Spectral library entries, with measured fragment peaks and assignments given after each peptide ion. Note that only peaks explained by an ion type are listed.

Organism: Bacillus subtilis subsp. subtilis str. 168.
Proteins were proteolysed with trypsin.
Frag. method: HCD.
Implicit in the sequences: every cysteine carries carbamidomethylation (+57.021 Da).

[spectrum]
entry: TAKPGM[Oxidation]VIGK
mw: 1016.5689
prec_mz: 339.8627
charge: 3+
Product m/z;RelativeIntensity;assignment
129.102;1.000;y1-H2O
130.086;0.131;y1-NH3
145.097;0.132;a2
147.112;0.118;y1
155.081;0.046;b2-H2O
159.113;0.061;y3++
173.092;0.031;b2
186.124;0.076;y2-H2O
204.134;0.178;y2
302.116;0.072;internal PGM[Oxidation]
317.218;0.076;y3
327.201;0.050;y7-CH4SO++
359.204;0.042;y7++
401.184;0.084;internal PGM[Oxidation]V
416.288;0.041;y4
437.248;0.039;b5-H2O
556.342;0.030;y6-CH4SO
620.343;0.038;y6
653.396;0.176;y7-CH4SO
717.393;0.126;y7
Confidence: very high

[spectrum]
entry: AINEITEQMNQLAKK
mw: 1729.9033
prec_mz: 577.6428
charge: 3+
Product m/z;RelativeIntensity;assignment
101.071;0.168;imm. Q
102.055;0.202;imm. E
129.102;1.000;y1-H2O
130.086;0.103;y1-NH3
147.112;0.140;y1
157.133;0.849;a2
185.128;0.162;b2
275.207;0.085;y2
357.175;0.134;internal INE
701.436;0.088;y6
832.465;0.132;y7
943.506;0.080;y8-NH3
960.521;0.112;y8
1089.571;0.102;y9
1190.614;0.217;y10
Confidence: very high

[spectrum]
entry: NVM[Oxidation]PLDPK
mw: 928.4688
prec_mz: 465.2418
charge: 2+
Product m/z;RelativeIntensity;assignment
129.102;0.406;y1-H2O
130.086;0.058;y1-NH3
147.112;0.178;y1
186.123;0.569;a2
197.091;0.046;b2-NH3
214.118;0.230;b2
226.154;0.280;y2-H2O
244.165;1.000;y2
297.155;0.079;b3-CH4SO
326.170;0.234;internal PLD
359.190;0.068;y3
361.153;0.104;b3
473.204;0.185;internal M[Oxidation]PLD
569.327;0.238;y5
622.318;0.074;b6-CH4SO
652.363;0.117;y6-CH4SO
716.363;0.093;y6
Confidence: very high

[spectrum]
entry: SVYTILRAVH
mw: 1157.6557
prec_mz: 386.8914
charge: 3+
Product m/z;RelativeIntensity;assignment
110.071;0.269;imm. H
136.075;0.615;imm. Y
156.076;0.405;y1
159.112;1.000;a2
187.107;0.072;b2
237.122;0.140;internal YT-CO
247.107;0.043;internal YT-H2O
265.117;0.059;internal YT
354.727;0.045;y6++
405.251;0.063;y7++
482.282;0.060;y4
486.783;0.040;y8++
595.365;0.219;y5
708.448;0.235;y6
809.495;0.199;y7
Confidence: very high